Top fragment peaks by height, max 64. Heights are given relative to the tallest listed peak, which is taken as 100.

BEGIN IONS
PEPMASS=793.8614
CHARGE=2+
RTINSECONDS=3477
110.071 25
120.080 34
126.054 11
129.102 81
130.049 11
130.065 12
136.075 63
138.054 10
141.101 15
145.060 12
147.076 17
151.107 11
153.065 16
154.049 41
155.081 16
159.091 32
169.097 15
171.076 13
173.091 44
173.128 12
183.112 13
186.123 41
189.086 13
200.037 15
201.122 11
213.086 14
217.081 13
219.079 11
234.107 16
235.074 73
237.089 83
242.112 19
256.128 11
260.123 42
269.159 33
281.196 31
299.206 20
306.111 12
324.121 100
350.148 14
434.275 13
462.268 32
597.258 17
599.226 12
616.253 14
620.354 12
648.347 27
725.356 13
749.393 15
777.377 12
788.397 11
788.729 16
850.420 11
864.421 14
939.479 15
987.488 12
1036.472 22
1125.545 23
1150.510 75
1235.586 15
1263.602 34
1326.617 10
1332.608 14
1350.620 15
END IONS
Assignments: y2 at 237.089 | y3 at 324.121 | b2 at 186.123 | b3 at 299.206 | b4 at 462.268 | b5 at 648.347 | b6 at 749.393 | b7 at 864.421 | b9 at 1036.472 | b10 at 1150.510 | b11 at 1263.602 | b12 at 1350.620 | y2-CH4SO at 173.091 | y2-H2O at 219.079 | y3-CH4SO at 260.123 | y3-H2O at 306.111 | b2-NH3 at 169.097 | b3-H2O at 281.196 | b12-H2O at 1332.608 | a4 at 434.275 | a5 at 620.354 | internal IS-CO at 173.128 | internal IS-H2O at 183.112 | internal TD-CO at 189.086 | internal IS at 201.122 | internal TD at 217.081 | internal SM(+15.99) at 235.074 | internal YW at 350.148 | imm(Y) at 136.075 | imm(W) at 159.091
Best candidate: GKLYWTDGDNISM(+15.99)A
Confidence: 99%
Chemical formula: C69H103N17O24S
Calculated monoisotopic mass: 1585.7083 Da
Mass error: -0.0 ppm
Intensity explained: 60%
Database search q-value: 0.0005
Protein match: Prolow-density lipoprotein receptor-related protein 1 (LRP1, Q07954)
Location: 1714-1727
Precursor neutral mass: 1585.708 Da

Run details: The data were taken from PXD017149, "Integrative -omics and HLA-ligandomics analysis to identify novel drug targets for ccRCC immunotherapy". Sample organism: Homo sapiens. Conditions of this sample: material: tumor tissue; clinical group: clear cell renal cell carcinoma; extract: HLA class II peptides (Tü39 and L243 immunoprecipitation). Digestion protocol: none (no protease). Data were collected with HCD fragmentation on LTQ Orbitrap.